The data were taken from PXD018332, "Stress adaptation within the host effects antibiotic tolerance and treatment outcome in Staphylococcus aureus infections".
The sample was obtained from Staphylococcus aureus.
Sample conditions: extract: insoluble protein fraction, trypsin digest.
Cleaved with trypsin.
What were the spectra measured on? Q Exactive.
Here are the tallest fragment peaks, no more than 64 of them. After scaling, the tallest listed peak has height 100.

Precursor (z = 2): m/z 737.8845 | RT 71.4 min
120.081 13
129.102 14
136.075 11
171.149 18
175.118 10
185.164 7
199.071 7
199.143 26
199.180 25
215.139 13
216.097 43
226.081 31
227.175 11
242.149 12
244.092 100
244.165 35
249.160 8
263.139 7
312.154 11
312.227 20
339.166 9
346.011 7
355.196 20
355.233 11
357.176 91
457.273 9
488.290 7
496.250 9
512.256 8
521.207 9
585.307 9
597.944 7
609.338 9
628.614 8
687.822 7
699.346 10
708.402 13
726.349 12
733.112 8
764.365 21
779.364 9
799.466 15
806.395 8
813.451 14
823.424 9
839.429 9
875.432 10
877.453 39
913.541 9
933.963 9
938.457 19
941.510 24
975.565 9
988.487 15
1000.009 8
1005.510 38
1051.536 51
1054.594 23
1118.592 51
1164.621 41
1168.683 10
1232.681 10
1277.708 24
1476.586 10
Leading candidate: NEILQLMM(+15.99)LEPK
P(correct): 55%
Other possibilities: NEILQLM(+15.99)MLEPK (prob. 45%)
Observed mass: 1473.754 Da
Explained peaks (top candidate):
* 244.165 = y2
* 764.365 = y6
* 877.453 = y7
* 1005.510 = y8
* 1118.592 = y9
* 244.092 = b2
* 357.176 = b3
* 129.102 = y1-H2O
* 355.196 = y3-H2O
* 813.451 = y7-CH4SO
* 941.510 = y8-CH4SO
* 988.487 = y8-NH3
* 1054.594 = y9-CH4SO
* 226.081 = b2-H2O
* 339.166 = b3-H2O
* 216.097 = a2
* 199.180 = internal IL-CO
* 227.175 = internal IL
* 242.149 = internal LQ
* 355.233 = internal ILQ
* 521.207 = internal MM(+15.99)LE
Another precursor seems to contribute: VVIIIDDVLYTGR (2+, m/z 738.43): y1 175.118, b2 199.143, b3 312.227, y4 496.250, y5 609.338, y6 708.402, y7 823.424, y8 938.457, y9 1051.536, y10 1164.621, y11 1277.708